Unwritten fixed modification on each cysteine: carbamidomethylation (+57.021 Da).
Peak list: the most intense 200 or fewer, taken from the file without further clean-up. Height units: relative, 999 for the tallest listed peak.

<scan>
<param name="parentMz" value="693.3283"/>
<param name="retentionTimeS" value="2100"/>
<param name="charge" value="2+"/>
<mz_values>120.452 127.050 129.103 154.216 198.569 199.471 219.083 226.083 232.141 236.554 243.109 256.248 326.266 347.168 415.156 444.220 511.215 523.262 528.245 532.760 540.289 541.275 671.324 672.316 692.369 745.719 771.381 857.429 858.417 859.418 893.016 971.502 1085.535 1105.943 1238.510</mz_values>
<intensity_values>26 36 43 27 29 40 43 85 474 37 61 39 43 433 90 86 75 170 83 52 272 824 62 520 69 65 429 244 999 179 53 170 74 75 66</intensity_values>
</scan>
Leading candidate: GDQNLSVMPPN(+0.98)GR
Posterior probability: 0.99
Modified residues: deamidation on N11
Mass error: +1.1 ppm
Intensity explained: 74%
Bond coverage: 9 of 12
Protein match: p53-regulated apoptosis-inducing protein 1 (TP53AIP1, Q9HCN2)
Location: 27-39
Precursor neutral mass: 1384.642 Da
Annotated peaks: y2 = 232.141, y3 = 347.168, y4 = 444.220, y5 = 541.275, y6 = 672.316, y7 = 771.381, y8 = 858.417, y9 = 971.502, y10 = 1085.535, b4 = 415.156, b5 = 528.245, b5-NH3 = 511.215, QN internal = 243.109, y8 13C = 859.418

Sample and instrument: The sample originates from Homo sapiens. The peptides come from proteins digested with trypsin. Ions fragmented via HCD.